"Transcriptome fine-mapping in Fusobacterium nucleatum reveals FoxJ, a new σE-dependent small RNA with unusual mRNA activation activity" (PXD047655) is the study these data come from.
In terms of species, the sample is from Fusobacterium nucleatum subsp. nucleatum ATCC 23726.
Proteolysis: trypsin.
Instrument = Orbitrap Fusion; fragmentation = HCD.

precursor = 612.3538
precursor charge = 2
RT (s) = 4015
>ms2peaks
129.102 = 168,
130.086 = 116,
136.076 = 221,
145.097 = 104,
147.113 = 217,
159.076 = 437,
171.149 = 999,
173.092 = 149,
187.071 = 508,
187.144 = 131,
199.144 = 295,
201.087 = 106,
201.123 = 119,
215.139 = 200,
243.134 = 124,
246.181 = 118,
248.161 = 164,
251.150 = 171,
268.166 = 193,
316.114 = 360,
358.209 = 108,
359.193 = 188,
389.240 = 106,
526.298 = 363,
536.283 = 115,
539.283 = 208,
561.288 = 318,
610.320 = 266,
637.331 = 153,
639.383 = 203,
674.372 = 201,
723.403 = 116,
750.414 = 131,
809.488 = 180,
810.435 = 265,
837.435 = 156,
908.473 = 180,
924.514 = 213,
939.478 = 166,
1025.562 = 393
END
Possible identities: {"VVTN[+0.9840]GIIHLEK": 0.99}
Theoretical neutral mass: 1222.6921 Da | Error: +0.7 ppm | Backbone bonds with an ion: 7 of 10 | Protein: Transcriptional regulator, DeoR family (lacR, D5RB96) | Location: 117-127 | Taxon: Fusobacterium nucleatum | Observed mass: 1222.693 Da | Order not fixed by the main ion series: G5-I6, L9-E10
Assignments:
y1 +K	147.113
y3 +LE	389.240
y4 +H	526.298
y5 +I	639.383
y7 +GI	809.488
y8 +N[+0.9840]	924.514
y9 +T	1025.562
b2 +VV	199.144
y1-18	129.102
y1-17	130.086
a2	171.149